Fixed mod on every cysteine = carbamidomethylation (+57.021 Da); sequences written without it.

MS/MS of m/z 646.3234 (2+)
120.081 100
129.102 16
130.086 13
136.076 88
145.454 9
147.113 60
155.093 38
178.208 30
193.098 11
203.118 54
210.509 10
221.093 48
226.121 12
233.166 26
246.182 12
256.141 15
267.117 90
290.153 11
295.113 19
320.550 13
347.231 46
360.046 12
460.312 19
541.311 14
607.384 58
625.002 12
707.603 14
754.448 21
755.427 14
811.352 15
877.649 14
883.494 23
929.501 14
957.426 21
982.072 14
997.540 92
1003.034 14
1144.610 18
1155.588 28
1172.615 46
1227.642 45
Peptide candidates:
  M[Oxidation]FNEFFLTVK: 99%
Formula: C62H90N12O16S
Error: +0.3 ppm
Cleavages seen: 9 of 9
From protein: Cysteine--tRNA ligase, cytoplasmic (LOC113508287, A0A7E5X3M7)
Position in protein: 446-455
Taxon: Trichoplusia ni
Order not shown by the fragments: none
Assigned peaks: 120.081 [imm F], 997.540 [y8], 267.117 [a2], 147.113 [y1], 607.384 [y5], 347.231 [y3], 883.494 [y7], 754.448 [y6], 295.113 [b2], 460.312 [y4], 1144.610 [y9], 129.102 [y1-H2O], 130.086 [y1-NH3], 246.182 [y2]

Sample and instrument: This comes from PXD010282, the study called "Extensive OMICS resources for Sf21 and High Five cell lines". Organisms in this study: Spodoptera frugiperda and Trichoplusia ni. Experimental condition: strain: High Five; material: cells; extract: tryptic peptides, high pH reversed-phase prefractionated; method: MaxQuant Andromeda peak list, HCD FTMS. Proteolysis: trypsin. The software merged each recognised isotope cluster into one peak at charge 1.